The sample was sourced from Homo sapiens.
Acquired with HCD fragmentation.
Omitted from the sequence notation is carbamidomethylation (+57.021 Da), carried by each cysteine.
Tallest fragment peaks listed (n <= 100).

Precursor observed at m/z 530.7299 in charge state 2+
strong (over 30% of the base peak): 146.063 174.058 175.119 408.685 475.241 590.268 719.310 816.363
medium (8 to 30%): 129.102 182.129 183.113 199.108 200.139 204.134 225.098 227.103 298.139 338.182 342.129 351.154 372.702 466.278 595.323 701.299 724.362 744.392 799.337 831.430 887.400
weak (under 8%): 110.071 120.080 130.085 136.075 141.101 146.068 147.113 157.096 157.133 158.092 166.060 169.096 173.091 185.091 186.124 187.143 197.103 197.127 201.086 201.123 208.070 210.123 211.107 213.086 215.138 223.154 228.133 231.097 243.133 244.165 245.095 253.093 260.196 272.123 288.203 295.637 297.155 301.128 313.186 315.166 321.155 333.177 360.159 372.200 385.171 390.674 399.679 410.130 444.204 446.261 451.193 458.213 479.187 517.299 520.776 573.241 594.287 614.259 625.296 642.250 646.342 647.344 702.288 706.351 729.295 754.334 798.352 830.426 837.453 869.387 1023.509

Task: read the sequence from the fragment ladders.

Precursor at m/z 530.7299 and 2+, hence neutral mass 1059.445 Da.

We read the y series from the C-terminus, starting from water plus a proton (19.018):
y1 175.119: +156.101 = R
y2 338.182: +163.063 = Y
y3 475.241: +137.059 = H
y4 590.268: +115.027 = D
y5 719.310: +129.042 = E
y6 816.363: +97.053 = P
y7 887.400: +71.037 = A
The last y ion falls 173.05 short of MH+, which corresponds to M with the terminal +42.01

b series, read from the N-terminus, beginning at a proton (1.007):
b1 174.058: +173.051 = M with the terminal +42.01
b2 245.095: +71.037 = A

It matches (ac)-MAPEDHYR, which is 1059.444 Da by calculation.

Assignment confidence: 99%
Matched peaks:
immonium H	110.071
immonium Y	136.075
int(AP-CO)	141.101
a1	146.063
y1-NH3	158.092
int(AP)	169.096
b1	174.058
y1	175.119
int(PE-CO)	199.108
int(DH-CO)	225.098
int(PE)	227.103
b2	245.095
int(DH)	253.093
y4(2+)	295.637
int(APE)	298.139
int(HY)	301.128
y2-NH3	321.155
y2	338.182
int(PED)	342.129
y5-H2O(2+)	351.154
y5(2+)	360.159
y6-H2O(2+)	399.679
y6(2+)	408.685
y7(2+)	444.204
y3-NH3	458.213
y3	475.241
int(PEDH)	479.187
y4-NH3	573.241
y4	590.268
int(PEDHY)	642.250
y5-H2O	701.299
y5-NH3	702.288
y5	719.310
y6-H2O	798.352
y6-NH3	799.337
y6	816.363
y7-H2O	869.387
y7	887.400